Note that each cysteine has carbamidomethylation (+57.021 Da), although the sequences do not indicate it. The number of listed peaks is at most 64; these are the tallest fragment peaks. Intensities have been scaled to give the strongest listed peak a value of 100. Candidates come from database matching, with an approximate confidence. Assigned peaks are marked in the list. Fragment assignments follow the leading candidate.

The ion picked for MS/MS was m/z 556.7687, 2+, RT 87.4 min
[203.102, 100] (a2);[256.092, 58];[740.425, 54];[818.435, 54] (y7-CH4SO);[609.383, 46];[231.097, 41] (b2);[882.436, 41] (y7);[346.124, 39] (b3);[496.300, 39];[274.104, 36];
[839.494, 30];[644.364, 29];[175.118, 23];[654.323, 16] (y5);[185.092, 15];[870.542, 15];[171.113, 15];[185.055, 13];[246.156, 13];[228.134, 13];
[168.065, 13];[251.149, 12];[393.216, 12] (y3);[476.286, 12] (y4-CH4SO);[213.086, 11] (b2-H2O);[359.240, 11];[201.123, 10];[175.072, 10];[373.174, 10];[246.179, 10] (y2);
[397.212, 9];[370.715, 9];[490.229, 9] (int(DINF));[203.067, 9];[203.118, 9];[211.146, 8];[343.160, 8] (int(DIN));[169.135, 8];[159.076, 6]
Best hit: TEDINFM(+15.99)VK
Match probability: 99%
Formula: C48H77N11O17S
Monoisotopic mass: 1111.5220 Da
Precursor error: +0.8 ppm
Matched intensity: 40%
Bonds covered: 5 of 8
Source protein: 3,4-dihydroxy-2-butanone 4-phosphate synthase (ribB, Q9HWX4)
Position in protein: 42-50
Residues whose order the peaks leave open: T1-E2, N5-F6, V8-K9
Likely interfering peptide: DSAVMLHLAR (2+, m/z 556.80): 175.12 y1; 203.07 b2; 246.16 y2; 274.10 b3; 359.24 y3; 496.30 y4; 609.38 y5; 740.43 y6; 839.49 y7

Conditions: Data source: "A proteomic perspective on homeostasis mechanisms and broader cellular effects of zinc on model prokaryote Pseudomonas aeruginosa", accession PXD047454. This one is from Pseudomonas aeruginosa PAO1. Recorded for this sample: material: cells; medium: M9 minimal medium; time: 16 h (mid-log phase). The proteins were cleaved with trypsin. Acquisition was done on Q Exactive.